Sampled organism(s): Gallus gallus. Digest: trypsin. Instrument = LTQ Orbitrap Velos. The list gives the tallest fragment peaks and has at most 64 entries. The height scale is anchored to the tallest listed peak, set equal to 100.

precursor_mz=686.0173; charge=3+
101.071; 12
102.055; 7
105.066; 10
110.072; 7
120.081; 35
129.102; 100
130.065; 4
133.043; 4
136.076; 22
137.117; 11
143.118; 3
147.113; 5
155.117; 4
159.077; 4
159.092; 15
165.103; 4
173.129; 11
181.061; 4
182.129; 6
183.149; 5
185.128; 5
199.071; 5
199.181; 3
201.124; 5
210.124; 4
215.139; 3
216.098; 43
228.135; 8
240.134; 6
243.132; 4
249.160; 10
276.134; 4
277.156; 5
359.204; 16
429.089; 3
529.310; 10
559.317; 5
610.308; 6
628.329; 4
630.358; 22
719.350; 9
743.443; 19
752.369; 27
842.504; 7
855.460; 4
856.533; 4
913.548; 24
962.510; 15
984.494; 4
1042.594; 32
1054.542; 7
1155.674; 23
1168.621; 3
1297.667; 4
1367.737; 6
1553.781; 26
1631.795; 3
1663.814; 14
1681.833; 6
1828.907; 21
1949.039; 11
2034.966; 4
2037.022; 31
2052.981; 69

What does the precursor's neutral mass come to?
From (m/z − 1.00728) × 3 we get 2055.030 Da.

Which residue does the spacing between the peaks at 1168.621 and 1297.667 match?
The peaks are 129.046 apart, matching glutamate (E) with residue mass 129.043.

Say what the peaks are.
imm(F) = 120.081; y13 = 1553.781; imm(Y) = 136.076; y15 = 1828.907; imm(W) = 159.092; y14-H2O = 1663.814; a1 = 101.071; y5 = 719.350; b2 = 228.135; b10-H2O = 1054.542; imm(E) = 102.055; y14 = 1681.833; y15^3 = 610.308; y1 = 185.128; y6 = 855.460; y7 = 984.494; y10 = 1297.667; b2-H2O = 210.124; y9 = 1168.621

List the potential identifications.
QVFQGAQELAEK[Label:13C(6)15N(2)]GWQYR[Label:13C(6)15N(4)]
Confidence in the match: near certain